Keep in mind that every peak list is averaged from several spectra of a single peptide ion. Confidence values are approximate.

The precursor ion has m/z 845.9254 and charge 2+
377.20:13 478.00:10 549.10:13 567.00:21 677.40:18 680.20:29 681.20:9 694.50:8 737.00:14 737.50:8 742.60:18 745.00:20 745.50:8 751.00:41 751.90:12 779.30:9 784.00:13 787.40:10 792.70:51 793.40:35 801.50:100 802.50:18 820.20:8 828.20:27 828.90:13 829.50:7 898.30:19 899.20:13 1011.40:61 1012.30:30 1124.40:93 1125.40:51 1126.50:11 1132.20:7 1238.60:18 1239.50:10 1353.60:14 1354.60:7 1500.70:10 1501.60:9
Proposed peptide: NLGFSHLEIINDFTA (very high)
Calculated monoisotopic mass: 1689.8362 Da; Share of listed intensity explained: 68%; Bond coverage: 7 of 14; Protein match: Glucokinase (glk, P0A6V8); Order not fixed by the main ion series: N1-E8
Identified fragments:
y5-H2O	549.10
y5	567.00
b12++	677.40
y6	680.20
y6 isotope	681.20
b13++	751.00
y7	793.40
b14++	801.50
b8	898.30
b8 isotope	899.20
b9	1011.40
b9 isotope	1012.30
b10	1124.40
b10 isotope	1125.40
b11	1238.60
b11 isotope	1239.50
b12	1353.60
b12 isotope	1354.60
b13	1500.70
b13 isotope	1501.60

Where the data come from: Taxon: Escherichia coli. Ion dissociation was performed by CID. The fragment scans are low resolution (about ±0.5 m/z).